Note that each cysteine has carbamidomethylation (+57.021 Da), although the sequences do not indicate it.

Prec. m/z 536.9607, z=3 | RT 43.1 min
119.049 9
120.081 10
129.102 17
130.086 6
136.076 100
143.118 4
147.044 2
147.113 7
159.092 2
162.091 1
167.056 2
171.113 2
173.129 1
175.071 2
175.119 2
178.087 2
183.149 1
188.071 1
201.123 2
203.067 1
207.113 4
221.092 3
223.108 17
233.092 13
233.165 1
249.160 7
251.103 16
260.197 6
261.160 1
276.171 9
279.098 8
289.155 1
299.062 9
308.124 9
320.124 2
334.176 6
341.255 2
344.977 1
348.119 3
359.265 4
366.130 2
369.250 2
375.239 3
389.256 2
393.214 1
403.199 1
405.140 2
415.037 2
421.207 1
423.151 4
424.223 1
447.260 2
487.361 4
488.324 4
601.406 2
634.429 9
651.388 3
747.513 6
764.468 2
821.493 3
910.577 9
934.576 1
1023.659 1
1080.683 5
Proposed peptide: YDSYGLYIFKVLK
Probability: 99%
Next best: nothing close
Calculated mass: 1607.8599 Da
Intensity explained: 73%
Source protein: Histone H2B (PF3D7_1105100, Q8IIV1)
Location: 27-39
Species: Plasmodium falciparum
Measured neutral mass: 1607.860 Da
Order not shown by the fragments: Y1-D2
Peaks accounted for: [(147.113, "y1 +K"), (260.197, "y2 +L"), (359.265, "y3 +V"), (487.361, "y4 +K"), (634.429, "y5 +F"), (747.513, "y6 +I"), (910.577, "y7 +Y"), (1023.659, "y8 +L"), (1080.683, "y9 +G"), (279.098, "b2 +YD"), (366.130, "b3 +S"), (129.102, "y1-H2O"), (130.086, "y1-NH3"), (341.255, "y3-H2O"), (348.119, "b3-H2O"), (251.103, "a2"), (143.118, "GL-CO internal"), (171.113, "GL internal"), (175.071, "DS-CO internal"), (203.067, "DS internal"), (221.092, "YG internal"), (233.165, "IF-CO internal"), (261.160, "IF internal"), (276.171, "FK internal"), (308.124, "SYG internal"), (334.176, "YGL internal"), (375.239, "FKV internal"), (389.256, "IFK internal"), (421.207, "SYGL internal"), (423.151, "DSYG internal"), (424.223, "YIF internal"), (447.260, "GLYI internal"), (488.324, "IFKV internal"), (120.081, "immonium F"), (136.076, "immonium Y")]

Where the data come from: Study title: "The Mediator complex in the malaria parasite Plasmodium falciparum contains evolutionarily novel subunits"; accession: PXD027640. The sample material stems from Plasmodium falciparum 3D7. The sample: strain: 3D7; genotype: PfMed31 HA-tagged; treatment: bait: PfMed31-HA. Protease used: trypsin. Instrument of acquisition: Q Exactive.